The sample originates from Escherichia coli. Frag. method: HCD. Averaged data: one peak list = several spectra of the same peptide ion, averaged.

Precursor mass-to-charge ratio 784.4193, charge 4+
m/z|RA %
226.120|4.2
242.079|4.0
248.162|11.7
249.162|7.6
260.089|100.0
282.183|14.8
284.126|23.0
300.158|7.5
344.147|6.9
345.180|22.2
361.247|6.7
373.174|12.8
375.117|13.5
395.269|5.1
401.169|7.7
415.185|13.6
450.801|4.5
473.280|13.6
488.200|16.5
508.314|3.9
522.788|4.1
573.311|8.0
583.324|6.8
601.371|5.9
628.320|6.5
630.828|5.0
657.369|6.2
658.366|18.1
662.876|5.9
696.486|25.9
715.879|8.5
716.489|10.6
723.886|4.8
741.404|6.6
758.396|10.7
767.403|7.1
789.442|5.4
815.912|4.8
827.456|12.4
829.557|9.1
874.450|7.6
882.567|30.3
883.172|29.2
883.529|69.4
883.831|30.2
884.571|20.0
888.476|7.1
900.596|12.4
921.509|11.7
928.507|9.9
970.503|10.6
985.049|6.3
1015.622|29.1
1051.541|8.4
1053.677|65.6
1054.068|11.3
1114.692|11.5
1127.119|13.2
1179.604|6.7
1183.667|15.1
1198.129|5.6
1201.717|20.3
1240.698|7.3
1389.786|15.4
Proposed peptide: SGDIDPAIIFHLHDTLGMSVDAINKLLTK
Match probability: 99%
Mods: none
Formula: C140H228N36O43S
Share of listed intensity explained: 50%
Bonds covered: 15 of 28
Species: Escherichia coli
Order not fixed by the main ion series: S1-D3, P6-I8, F10-H11, H13-L16, G17-M18, I23-L26, T28-K29
Identified fragments: 248.162: y2, 361.247: y3, 829.557: y7, 900.596: y8, 450.801: y8^2+, 1015.622: y9, 508.314: y9^2+, 1114.692: y10, 1201.717: y11, 601.371: y11^2+, 1389.786: y13, 928.507: y17^2+, 985.049: y18^2+, 1127.119: y20^2+, 1183.667: y21^2+, 789.442: y21^3+, 883.172: y24^3+, 921.509: y25^3+, 260.089: b3, 373.174: b4, 488.200: b5, 658.366: y12-17^2+, 242.079: b3-18, 345.180: a4, 282.183: internal PAI, 284.126: internal DPA, 300.158: internal DAI, 344.147: internal DID, 395.269: internal PAII, 401.169: internal GDID